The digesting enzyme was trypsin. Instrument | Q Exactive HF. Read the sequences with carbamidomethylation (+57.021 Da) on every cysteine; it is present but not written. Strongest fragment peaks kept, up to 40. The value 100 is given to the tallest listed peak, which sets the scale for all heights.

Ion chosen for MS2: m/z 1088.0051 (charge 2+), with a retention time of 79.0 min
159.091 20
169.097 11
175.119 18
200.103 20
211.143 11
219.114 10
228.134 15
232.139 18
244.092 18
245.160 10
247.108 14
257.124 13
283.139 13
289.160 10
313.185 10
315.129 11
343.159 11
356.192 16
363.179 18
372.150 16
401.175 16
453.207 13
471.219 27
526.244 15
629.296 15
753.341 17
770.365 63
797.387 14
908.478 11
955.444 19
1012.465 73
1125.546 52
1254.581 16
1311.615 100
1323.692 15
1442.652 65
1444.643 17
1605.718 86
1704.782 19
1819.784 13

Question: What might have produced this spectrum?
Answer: VGAQDVYMGEIGGQPFYMGR
Chance of being right: 0.99
Lower-ranked matches: none found

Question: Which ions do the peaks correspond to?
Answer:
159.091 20 ?
169.097 11 ?
175.119 18 y1
200.103 20 int AQ
211.143 11 ?
219.114 10 ?
228.134 15 b3
232.139 18 y2
244.092 18 int QD
245.160 10 ?
247.108 14 ?
257.124 13 int GAQ
283.139 13 int GQP
289.160 10 ?
313.185 10 ?
315.129 11 int AQD
343.159 11 int QDV
356.192 16 b4
363.179 18 y3
372.150 16 int GAQD
401.175 16 ?
453.207 13 b5-H2O
471.219 27 b5
526.244 15 y4
629.296 15 ?
753.341 17 y6-NH3
770.365 63 y6
797.387 14 ?
908.478 11 ?
955.444 19 y8
1012.465 73 y9
1125.546 52 y10
1254.581 16 y11
1311.615 100 y12
1323.692 15 ?
1442.652 65 y13
1444.643 17 ?
1605.718 86 y14
1704.782 19 y15
1819.784 13 ?

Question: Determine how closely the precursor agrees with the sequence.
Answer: Error +1.4 ppm vs. calculated m/z 1088.0035.

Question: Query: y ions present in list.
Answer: y1, y2, y3, y4, y6, y8, y9, y10, y11, y12, y13, y14 and y15.